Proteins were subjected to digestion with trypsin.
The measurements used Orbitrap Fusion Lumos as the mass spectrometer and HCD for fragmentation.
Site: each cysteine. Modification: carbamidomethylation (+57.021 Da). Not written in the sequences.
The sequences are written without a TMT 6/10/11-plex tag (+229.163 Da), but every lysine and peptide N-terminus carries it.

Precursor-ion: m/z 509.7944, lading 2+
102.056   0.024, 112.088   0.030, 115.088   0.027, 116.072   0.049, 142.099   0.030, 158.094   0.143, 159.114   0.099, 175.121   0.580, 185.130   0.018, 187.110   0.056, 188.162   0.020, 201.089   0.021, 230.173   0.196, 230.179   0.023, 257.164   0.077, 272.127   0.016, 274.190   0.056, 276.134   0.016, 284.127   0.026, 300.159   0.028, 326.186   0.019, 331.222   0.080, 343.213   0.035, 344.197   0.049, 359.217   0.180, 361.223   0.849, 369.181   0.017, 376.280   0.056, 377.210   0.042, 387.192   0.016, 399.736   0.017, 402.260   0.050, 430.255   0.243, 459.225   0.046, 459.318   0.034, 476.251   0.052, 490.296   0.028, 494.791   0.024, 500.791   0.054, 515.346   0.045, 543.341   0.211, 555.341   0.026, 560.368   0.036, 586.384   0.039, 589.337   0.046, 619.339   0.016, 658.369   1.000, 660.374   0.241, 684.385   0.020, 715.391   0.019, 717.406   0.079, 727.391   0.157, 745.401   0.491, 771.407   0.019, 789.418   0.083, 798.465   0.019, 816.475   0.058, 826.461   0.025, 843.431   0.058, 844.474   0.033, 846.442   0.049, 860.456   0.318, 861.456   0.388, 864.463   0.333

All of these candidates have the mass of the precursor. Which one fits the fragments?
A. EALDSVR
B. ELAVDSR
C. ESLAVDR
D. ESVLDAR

A, sequence EALDSVR. Totals of matched b and y ions: 12 for A, 6 for B, 4 for C and 4 for D.

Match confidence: 0.99
Fragment annotation: [(102.06, "immonium E"), (112.09, "immonium R-17"), (158.09, "y1-17"), (159.11, "int(SV-28)"), (175.12, "y1"), (185.13, "int(AL)"), (187.11, "int(SV)"), (230.17, "tag ion"), (257.16, "y2-17"), (274.19, "y2"), (300.16, "int(ALD)"), (331.22, "a1"), (343.21, "y3-18"), (344.20, "y3-17"), (359.22, "b1"), (361.22, "y3"), (387.19, "int(ALDS)"), (402.26, "a2"), (430.26, "b2"), (459.23, "y4-17"), (476.25, "y4"), (500.79, "precursor-18^2+"), (515.35, "a3"), (543.34, "b3"), (589.34, "y5"), (658.37, "b4"), (660.37, "y6"), (717.41, "a5"), (727.39, "b5-18"), (745.40, "b5"), (816.48, "a6"), (826.46, "b6-18"), (844.47, "b6")]